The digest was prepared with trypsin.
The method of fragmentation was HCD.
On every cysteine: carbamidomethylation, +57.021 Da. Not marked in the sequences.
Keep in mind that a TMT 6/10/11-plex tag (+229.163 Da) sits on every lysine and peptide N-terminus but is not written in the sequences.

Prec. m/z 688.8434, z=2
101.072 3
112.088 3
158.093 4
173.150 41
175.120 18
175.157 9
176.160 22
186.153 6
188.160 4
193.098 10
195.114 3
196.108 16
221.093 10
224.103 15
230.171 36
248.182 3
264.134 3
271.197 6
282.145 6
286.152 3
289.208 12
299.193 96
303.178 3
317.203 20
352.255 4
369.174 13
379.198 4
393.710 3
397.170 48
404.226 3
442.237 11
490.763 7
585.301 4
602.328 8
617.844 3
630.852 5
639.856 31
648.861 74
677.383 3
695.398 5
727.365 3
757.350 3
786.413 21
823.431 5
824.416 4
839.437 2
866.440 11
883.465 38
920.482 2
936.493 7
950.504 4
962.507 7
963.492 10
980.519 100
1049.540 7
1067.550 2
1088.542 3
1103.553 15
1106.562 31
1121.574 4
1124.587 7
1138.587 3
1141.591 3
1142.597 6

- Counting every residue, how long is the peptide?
  Peptide length = 10 residues.

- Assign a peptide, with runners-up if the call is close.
  S(ph)PPPSPTTQR
ID confidence: firm, 99%

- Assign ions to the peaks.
    101.072 imm(Q)
  112.088 imm(R-NH3)
  158.093 y1-NH3+
  175.120 y1+
  230.171 cleaved tag
  264.134 internal PPS-H2O
  282.145 internal PPS
  286.152 y2-NH3+
  303.178 y2+
  369.174 a1+
  379.198 internal PPPS
  393.710 y7++
  397.170 b1+
  404.226 y3+
  442.237 y8++
  490.763 y9++
  585.301 y5-NH3+
  602.328 y5+
  639.856 prec-H3PO4++
  677.383 b5-H3PO4+
  757.350 b5-H2O+
  786.413 y7+
  866.440 y8-NH3+
  883.465 y8+
  962.507 y9-H2O+
  963.492 y9-NH3+
  980.519 y9+

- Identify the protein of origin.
  Dynamin-3 (Dnm3, Q8BZ98), residues 763 to 772.